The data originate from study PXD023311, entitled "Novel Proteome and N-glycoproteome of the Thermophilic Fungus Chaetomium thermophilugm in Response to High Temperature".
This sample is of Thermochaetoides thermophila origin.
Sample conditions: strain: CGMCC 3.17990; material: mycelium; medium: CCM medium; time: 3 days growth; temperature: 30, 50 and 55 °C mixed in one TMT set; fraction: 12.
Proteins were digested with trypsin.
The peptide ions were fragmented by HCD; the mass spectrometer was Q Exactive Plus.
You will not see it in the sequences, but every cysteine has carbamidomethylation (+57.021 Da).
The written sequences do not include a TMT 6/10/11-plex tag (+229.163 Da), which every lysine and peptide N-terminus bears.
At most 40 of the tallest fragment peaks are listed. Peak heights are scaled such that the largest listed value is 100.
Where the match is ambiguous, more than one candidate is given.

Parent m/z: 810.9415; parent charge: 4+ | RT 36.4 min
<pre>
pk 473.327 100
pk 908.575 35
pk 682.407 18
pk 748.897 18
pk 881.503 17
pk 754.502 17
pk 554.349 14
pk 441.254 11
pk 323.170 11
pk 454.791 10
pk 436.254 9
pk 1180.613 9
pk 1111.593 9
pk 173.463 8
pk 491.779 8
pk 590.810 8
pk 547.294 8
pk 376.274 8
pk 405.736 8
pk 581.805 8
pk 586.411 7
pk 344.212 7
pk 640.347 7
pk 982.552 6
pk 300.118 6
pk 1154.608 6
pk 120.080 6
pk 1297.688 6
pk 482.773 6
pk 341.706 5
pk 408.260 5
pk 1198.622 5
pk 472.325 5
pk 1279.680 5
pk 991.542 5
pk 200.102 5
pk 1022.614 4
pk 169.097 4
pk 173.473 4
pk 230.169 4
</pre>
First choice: NPLQQATESVQAFFSAQAANPGPAIPK
Match probability: 0.99
Modifications: only the fixed ones
Chemical formula: C140[13C]8H232N36[15N]2O43
Calculated monoisotopic mass: 3239.7345 Da
Mass error: +0.8 ppm
Share of listed intensity explained: 71%
Bond coverage: 14 of 26
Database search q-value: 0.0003
Source protein: Uncharacterized protein (CTHT_0012570, G0S172)
Protein positions: 19-45
Precursor neutral mass: 3239.737 Da
Order not fixed by the main ion series: P2-L3, Q5-A6, Q11-A19, P21-G22, P23-A24
Ions assigned:
m/z 120.080: immonium F
m/z 169.097: int PA
m/z 200.102: int QA
m/z 230.169: tag ion
m/z 323.170: int PGPA
m/z 344.212: b1
m/z 376.274: y1
m/z 436.254: int PGPAI
m/z 454.791: y7++
m/z 473.327: y2
m/z 554.349: b3
m/z 586.411: y3
m/z 682.407: b4
m/z 754.502: y5
m/z 881.503: b6
m/z 908.575: y7
m/z 982.552: b7
m/z 1022.614: y8
m/z 1111.593: b8
m/z 1180.613: y21++
m/z 1198.622: b9
m/z 1279.680: b10-H2O
m/z 1297.688: b10